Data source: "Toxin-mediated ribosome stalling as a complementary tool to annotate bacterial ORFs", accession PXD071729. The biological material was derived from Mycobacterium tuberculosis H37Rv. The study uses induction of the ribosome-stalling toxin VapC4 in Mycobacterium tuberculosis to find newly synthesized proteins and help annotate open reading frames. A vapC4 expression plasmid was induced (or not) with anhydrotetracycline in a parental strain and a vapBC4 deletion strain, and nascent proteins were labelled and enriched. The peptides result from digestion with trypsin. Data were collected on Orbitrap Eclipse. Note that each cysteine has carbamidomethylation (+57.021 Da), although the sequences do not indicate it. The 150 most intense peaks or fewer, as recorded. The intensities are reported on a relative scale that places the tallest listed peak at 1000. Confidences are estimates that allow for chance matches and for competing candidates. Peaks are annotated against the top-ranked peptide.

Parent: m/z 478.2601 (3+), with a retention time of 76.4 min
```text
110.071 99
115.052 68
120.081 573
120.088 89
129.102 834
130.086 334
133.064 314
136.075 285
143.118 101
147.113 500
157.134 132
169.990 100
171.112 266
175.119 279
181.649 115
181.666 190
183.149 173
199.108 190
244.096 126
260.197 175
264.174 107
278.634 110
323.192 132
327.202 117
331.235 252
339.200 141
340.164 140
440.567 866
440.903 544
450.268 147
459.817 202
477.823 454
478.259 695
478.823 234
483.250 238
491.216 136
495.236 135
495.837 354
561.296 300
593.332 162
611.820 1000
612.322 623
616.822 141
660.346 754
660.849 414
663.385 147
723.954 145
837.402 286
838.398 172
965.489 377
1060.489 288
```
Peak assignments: y1 at 147.113 | y2 at 260.197 | y3 at 331.235 | y5 at 593.332 | y7 at 837.402 | y8 at 965.489 | y8^2+ at 483.250 | y10^2+ at 561.296 | y11^2+ at 611.820 | y12^2+ at 660.346 | y12^3+ at 440.567 | y1-H2O at 129.102 | y1-NH3 at 130.086 | b5-H2O at 450.268 | a2 at 183.149 | precursor^3+ at 478.259 | internal PT-CO at 171.112 | internal PT at 199.108 | imm F at 120.081 | y12^3+ iso1 at 440.903 | y11^2+ iso1 at 612.322 | y12^2+ iso1 at 660.849 | y7 iso1 at 838.398
Match: LPTGVKDEFDALK
How sure: 0.99
Competing matches: none in contention
Mods: none; Monoisotopic mass: 1431.7609 Da; Mass error: -1.7 ppm; Explained intensity: 67%; Order not shown by the fragments: G4-V5, D7-E8, F9-D10